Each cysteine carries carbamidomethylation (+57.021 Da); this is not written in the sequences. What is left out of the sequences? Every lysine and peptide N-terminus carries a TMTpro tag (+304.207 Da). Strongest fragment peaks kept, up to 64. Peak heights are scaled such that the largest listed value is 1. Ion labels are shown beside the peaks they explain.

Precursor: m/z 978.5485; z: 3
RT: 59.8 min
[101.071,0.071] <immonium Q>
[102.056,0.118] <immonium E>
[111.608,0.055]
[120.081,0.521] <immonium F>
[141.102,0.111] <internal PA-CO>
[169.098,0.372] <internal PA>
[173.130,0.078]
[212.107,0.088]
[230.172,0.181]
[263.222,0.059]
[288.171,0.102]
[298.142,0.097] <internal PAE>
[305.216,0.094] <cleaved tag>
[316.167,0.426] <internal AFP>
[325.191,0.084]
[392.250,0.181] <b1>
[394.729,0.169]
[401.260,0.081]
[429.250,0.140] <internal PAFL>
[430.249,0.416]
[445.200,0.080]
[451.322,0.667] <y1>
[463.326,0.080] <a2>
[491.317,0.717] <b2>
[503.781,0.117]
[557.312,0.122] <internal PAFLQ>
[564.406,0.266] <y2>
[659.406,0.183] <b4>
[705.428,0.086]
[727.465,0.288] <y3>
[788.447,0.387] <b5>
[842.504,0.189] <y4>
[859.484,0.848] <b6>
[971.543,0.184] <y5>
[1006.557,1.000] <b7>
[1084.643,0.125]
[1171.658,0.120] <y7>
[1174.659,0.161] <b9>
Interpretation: SVPAEAFPAFLQTVSLEDYLK (0.99)
Modifications: only the fixed ones
Monoisotopic mass: 2932.6083 Da
Mass error: +5.2 ppm
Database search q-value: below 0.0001
Protein match: NADH dehydrogenase (ubiquinone) complex I, assembly factor 6 (Ndufaf6, A2AIL4)
Neutral mass: 2932.624 Da
Order not fixed by the main ion series: P3-A4, P8-A9, F10-V14, S15-L16

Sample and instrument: The sample was taken from Mus musculus. Medial prefrontal cortex lysed in SDS buffer with protease inhibitors, reduced with DTT, alkylated with iodoacetamide, acetone precipitated, digested, TMT labelled; LC-MS/MS on Orbitrap Fusion Lumos. The sample: material: medial prefrontal cortex. Enzymatic digestion was performed using trypsin. The instrument was Orbitrap Fusion Lumos.